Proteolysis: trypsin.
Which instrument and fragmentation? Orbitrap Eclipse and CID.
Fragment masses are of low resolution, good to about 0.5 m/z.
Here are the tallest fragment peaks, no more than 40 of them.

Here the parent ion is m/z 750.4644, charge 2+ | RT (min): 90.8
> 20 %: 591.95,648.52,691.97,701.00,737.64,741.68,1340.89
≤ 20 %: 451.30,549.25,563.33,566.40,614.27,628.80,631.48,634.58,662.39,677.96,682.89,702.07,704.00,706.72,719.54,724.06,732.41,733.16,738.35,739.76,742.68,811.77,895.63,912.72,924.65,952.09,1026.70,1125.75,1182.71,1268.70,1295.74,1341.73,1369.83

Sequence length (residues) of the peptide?
It has 12 residues.

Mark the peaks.
648.52 = b10^2, 691.97 = b11^2, 591.95 = b9^2, 741.68 = parent-H2O^2, 912.72 = b6, 1182.71 = b9, 1125.75 = b8, 563.33 = b8^2, 1295.74 = b10, 631.48 = b3, 895.63 = b6-NH3, 614.27 = b3-NH3, 1026.70 = b7

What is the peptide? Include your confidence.
[TMTpro]-GIRPAINVGLSV
Confidence: secure

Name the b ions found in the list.
b3, b6, b7, b8, b9, b10 and b11.

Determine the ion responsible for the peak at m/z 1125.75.
Identity of m/z 1125.75: b8 - the first 8 residues (GIRPAINV), charge 1+.

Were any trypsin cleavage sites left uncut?
It has none.